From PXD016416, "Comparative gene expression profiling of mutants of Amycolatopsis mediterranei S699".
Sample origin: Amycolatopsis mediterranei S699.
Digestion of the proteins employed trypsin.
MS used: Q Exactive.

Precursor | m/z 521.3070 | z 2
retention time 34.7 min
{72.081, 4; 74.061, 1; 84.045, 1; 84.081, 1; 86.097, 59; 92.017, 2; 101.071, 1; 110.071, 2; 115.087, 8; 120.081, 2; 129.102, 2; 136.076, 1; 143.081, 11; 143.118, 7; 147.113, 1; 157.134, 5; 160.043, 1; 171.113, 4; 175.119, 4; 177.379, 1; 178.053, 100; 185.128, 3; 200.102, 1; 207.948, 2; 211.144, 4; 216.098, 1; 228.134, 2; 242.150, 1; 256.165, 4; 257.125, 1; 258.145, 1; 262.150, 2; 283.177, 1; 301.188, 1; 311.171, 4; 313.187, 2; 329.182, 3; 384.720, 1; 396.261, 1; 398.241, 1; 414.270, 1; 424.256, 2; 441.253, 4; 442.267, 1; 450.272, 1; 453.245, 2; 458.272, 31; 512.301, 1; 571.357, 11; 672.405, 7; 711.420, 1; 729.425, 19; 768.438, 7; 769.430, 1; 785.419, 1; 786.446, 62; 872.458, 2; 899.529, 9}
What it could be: {"AALGGTLPVSR": "near certain"}
Modifications: none
Chemical formula: C45H80N14O14
Monoisotopic mass: 1040.5978 Da
Intensity explained: 66%
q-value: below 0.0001
Protein match: Anti-anti-sigma factor (RAM_15530, A0A9R0U8B9)
Stretches of unproven order: P8-V9
What each peak is: 175.119 y1, 262.150 y2, 458.272 y4, 571.357 y5, 672.405 y6, 729.425 y7, 786.446 y8, 899.529 y9, 450.272 y9²⁺, 143.081 b2, 256.165 b3, 313.187 b4, 711.420 y7-H2O, 768.438 y8-H2O, 384.720 y8-H2O²⁺, 453.245 b6-H2O, 115.087 a2, 512.301 prec-H2O²⁺, 143.118 LG-CO internal, 157.134 AL-CO internal, 171.113 LG internal, 185.128 AL internal, 211.144 LP internal, 216.098 GGT internal, 228.134 LGG internal, 242.150 ALG internal, 329.182 LGGT internal, 72.081 immonium V, 74.061 immonium T, 86.097 immonium L/I